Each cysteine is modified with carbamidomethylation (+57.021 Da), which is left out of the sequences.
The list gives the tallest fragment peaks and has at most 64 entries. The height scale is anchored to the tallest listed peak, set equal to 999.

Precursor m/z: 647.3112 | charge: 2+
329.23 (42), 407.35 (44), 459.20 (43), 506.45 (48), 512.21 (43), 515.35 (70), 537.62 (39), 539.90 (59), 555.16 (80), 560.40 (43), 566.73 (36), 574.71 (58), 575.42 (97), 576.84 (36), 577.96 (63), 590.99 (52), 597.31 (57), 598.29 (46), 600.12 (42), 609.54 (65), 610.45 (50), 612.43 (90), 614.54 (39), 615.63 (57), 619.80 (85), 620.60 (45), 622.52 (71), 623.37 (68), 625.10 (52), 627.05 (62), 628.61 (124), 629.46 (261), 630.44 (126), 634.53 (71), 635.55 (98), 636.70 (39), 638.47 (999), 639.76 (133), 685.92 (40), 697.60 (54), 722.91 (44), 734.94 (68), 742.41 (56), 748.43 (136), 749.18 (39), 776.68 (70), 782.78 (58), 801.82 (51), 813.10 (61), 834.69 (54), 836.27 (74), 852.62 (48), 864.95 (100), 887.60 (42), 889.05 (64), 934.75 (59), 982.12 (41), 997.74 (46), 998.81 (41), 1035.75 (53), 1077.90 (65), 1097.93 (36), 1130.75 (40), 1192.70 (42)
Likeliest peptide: SGNTWEIVMEK [0.99]
Calculated monoisotopic mass: 1292.6071 Da | Cleavages seen: 4 of 10 | Neutral mass: 1292.608 Da | Order not shown by the fragments: S1-G2, N3-W5, E6-I7, M9-K11
Assignments: y3 at 407.35, y4 at 506.45, y9^2 at 575.42, parent-H2O^2 at 638.47, y6 at 748.43, b8 at 887.60

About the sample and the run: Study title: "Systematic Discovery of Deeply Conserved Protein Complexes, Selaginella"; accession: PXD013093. Origin (species): Selaginella moellendorffii. Recorded for this sample: run type: fraction series; material: green tissue; extract: native protein extract, size exclusion chromatography; fraction: SEC fraction 33. enzyme=trypsin. The spectra were recorded on Orbitrap Fusion Lumos. The fragment scans are low resolution (about ±0.5 m/z).